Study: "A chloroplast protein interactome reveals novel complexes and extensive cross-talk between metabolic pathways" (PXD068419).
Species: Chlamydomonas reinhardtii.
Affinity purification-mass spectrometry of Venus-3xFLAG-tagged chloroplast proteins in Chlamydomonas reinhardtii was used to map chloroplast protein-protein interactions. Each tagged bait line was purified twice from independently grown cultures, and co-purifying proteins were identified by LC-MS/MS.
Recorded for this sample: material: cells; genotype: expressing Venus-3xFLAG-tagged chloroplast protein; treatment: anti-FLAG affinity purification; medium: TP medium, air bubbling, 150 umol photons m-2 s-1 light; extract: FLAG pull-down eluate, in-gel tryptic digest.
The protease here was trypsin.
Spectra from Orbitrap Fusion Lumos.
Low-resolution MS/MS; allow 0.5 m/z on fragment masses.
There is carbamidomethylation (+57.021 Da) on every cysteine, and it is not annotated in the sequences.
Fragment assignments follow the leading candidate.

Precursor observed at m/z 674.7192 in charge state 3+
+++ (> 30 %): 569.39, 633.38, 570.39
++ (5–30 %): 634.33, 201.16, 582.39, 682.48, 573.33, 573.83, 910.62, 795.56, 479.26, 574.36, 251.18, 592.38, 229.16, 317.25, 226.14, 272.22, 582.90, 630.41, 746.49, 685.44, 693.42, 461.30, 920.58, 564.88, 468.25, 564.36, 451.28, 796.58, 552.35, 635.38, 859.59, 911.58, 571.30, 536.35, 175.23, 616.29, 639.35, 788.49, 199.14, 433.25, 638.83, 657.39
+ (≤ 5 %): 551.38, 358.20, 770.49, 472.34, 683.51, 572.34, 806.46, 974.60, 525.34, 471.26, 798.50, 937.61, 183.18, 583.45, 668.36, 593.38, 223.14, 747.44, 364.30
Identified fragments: 175.23 is y1; 536.35 is y4; 633.38 is y5; 317.25 is y5++; 746.49 is y6; 859.59 is y7; 974.60 is y8; 229.16 is b2; 479.26 is b4; 592.38 is b5; 693.42 is b6; 806.46 is b7; 920.58 is b8; 582.39 is b10++; 788.49 is b7-H2O; 573.33 is b10-H2O++; 201.16 is a2; 593.38 is b5 isotope; 634.33 is y5 isotope; 747.44 is y6 isotope
Top hit: EVLHLTLNKDLIPTLM(ox)R
Confidence in the match: confident, 99%
PTMs: oxidation on M16
Monoisotopic mass: 2021.1343 Da
Mass error: +0.7 ppm
Intensity explained: 37%
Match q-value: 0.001
Protein match: Uncharacterized protein (CHLRE_07g350950v5, A0A2K3DLC4)
Residues: 196-212
Measured neutral mass: 2021.136 Da
Order not shown by the fragments: E1-V2, L3-H4, T14-M16